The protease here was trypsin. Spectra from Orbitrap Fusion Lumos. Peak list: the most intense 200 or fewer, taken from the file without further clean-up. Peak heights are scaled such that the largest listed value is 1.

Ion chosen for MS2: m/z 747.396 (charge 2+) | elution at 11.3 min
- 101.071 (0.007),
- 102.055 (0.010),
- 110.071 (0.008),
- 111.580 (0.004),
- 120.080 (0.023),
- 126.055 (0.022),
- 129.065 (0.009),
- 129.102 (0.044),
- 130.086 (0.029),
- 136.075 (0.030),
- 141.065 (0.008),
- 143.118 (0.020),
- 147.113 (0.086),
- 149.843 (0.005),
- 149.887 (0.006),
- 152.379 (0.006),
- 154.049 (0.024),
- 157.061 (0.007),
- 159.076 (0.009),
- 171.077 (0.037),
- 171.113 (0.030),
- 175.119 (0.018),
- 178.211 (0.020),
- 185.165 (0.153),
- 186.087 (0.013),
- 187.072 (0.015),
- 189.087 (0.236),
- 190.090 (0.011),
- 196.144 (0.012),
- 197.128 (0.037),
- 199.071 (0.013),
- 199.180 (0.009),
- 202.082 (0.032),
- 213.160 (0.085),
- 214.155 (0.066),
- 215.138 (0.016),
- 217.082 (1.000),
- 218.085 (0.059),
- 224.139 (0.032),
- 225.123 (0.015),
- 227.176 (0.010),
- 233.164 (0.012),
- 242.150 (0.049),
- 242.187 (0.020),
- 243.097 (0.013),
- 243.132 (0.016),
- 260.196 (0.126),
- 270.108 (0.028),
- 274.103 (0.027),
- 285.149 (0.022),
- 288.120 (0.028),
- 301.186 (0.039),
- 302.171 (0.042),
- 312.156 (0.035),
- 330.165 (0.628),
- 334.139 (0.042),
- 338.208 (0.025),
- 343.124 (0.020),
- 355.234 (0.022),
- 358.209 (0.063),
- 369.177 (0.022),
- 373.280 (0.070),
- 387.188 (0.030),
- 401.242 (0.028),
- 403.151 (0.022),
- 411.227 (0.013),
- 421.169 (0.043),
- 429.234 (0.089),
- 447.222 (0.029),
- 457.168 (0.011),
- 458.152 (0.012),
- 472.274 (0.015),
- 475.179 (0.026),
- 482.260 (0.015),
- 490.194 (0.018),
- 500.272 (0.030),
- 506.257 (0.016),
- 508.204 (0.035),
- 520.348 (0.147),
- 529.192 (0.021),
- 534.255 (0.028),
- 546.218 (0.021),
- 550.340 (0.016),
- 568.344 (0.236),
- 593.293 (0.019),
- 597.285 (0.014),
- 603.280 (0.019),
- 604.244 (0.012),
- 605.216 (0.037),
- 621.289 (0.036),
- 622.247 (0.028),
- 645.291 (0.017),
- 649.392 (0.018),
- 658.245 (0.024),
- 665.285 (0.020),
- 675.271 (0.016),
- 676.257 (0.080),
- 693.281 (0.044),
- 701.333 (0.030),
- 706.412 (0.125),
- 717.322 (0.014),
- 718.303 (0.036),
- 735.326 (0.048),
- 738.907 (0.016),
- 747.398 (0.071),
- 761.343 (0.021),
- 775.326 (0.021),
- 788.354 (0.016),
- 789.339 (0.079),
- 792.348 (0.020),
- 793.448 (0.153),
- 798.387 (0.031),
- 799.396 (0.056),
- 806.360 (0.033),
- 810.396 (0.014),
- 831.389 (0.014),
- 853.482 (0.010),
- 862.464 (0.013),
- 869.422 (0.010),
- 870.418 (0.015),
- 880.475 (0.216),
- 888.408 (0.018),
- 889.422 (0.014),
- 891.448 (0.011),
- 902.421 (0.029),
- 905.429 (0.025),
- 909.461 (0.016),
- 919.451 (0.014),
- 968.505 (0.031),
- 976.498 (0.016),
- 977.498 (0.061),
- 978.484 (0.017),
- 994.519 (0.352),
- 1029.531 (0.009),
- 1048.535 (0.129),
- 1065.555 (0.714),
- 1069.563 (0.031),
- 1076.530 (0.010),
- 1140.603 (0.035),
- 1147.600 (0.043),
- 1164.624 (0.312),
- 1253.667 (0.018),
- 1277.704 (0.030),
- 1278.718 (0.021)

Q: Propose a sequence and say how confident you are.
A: SEIVANSSGEFILK, 99%

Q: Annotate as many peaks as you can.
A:
- 217.082: b2
- 1065.555: y10
- 330.165: b3
- 994.519: y9
- 1164.624: y11
- 189.087: a2
- 880.475: y8
- 793.448: y7
- 185.165: internal-IV-CO
- 520.348: y4
- 1048.535: y10-NH3
- 260.196: y2
- 706.412: y6
- 429.234: b4
- 147.113: y1
- 213.160: internal-IV
- 747.398: parent++
- 373.280: y3
- 977.498: y9-NH3
- 218.085: b2 isotope
- 129.102: y1-H2O
- 421.169: internal-SGEF
- 1147.600: y11-NH3
- 302.171: a3
- 334.139: internal-GEF
- 312.156: b3-H2O
- 202.082: internal-NS
- 500.272: b5
- 171.113: internal-VA
- 1277.704: y12
- 447.222: internal-GEFI
- 130.086: y1-NH3
- 401.242: a4
- 274.103: internal-SGE
- 120.080: F immonium
- 1278.718: y12 isotope
- 242.187: y2-H2O
- 143.118: internal-VA-CO
- 649.392: y5
- 243.132: internal-EI
- 215.138: internal-EI-CO
- 472.274: a5
- 225.123: internal-EI-H2O
- 187.072: internal-GE
- 482.260: b5-H2O
- 597.285: b6-NH3
- 862.464: y8-H2O
- 411.227: b4-H2O
- 186.087: internal-AN
- 199.071: b2-H2O
- 190.090: a2 isotope
- 227.176: internal-IL
- 102.055: E immonium
- 199.180: internal-IL-CO
- 159.076: internal-GE-CO

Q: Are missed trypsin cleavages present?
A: Count: 0.